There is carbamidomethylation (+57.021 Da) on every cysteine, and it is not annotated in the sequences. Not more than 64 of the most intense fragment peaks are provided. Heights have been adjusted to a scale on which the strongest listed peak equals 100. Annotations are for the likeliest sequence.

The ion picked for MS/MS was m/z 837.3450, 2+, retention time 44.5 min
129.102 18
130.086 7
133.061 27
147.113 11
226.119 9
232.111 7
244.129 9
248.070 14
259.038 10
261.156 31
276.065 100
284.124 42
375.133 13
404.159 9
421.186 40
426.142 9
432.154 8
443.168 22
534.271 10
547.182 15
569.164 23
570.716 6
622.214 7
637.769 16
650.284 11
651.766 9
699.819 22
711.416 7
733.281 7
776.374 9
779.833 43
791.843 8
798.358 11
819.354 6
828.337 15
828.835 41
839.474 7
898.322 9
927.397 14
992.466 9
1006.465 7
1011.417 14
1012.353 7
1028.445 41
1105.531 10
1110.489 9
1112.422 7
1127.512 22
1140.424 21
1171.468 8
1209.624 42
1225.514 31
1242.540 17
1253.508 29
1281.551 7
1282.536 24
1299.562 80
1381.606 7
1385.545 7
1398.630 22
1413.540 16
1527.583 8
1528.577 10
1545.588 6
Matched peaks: y1 +K at 147.113, y2 +N at 261.156, y3 +C at 421.186, y4 +I at 534.271, y6 +NQ at 776.374, y7 +E(+21.98) at 927.397, y8 +T at 1028.445, y9 +V at 1127.512, y10 +D at 1242.540, y11 +G at 1299.562, y11++ at 650.284, y12 +V at 1398.630, y12++ at 699.819, y13++ +C at 779.833, b2 +DC at 276.065, b3 +V at 375.133, b4 +G at 432.154, b5 +D at 547.182, b8 +VTE(+21.98) at 898.322, b10 +NQ at 1140.424, b11 +I at 1253.508, b12 +C at 1413.540, b13 +N at 1527.583, y1-H2O at 129.102, y1-NH3 at 130.086, y2-NH3 at 244.129, y3-NH3 at 404.159, y8-NH3 at 1011.417, y9-NH3 at 1110.489, y10-NH3 at 1225.514, y11-H2O at 1281.551, y11-NH3 at 1282.536, y12-NH3 at 1381.606, a2 at 248.070, a10 at 1112.422, a12 at 1385.545, parent-H2O++ at 828.337, parent-NH3++ at 828.835, b13 isotope at 1528.577
Rank 1: DCVGDVTENQICNK, carrying a sodium ion in place of a proton (+21.982 Da) at an undetermined site, probability 0.90
Source protein: Thrombospondin-1 (THBS1, P07996); Organism: Homo sapiens

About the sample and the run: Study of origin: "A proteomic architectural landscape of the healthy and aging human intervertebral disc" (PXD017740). Material from Homo sapiens was analysed. Sample details: material: intervertebral disc; extract: 4M guanidine hydrochloride extract, tryptic peptides; fraction: high pH reversed-phase fraction 2. Proteolysis was carried out with trypsin. Run on Orbitrap Fusion Lumos, fragmented with HCD.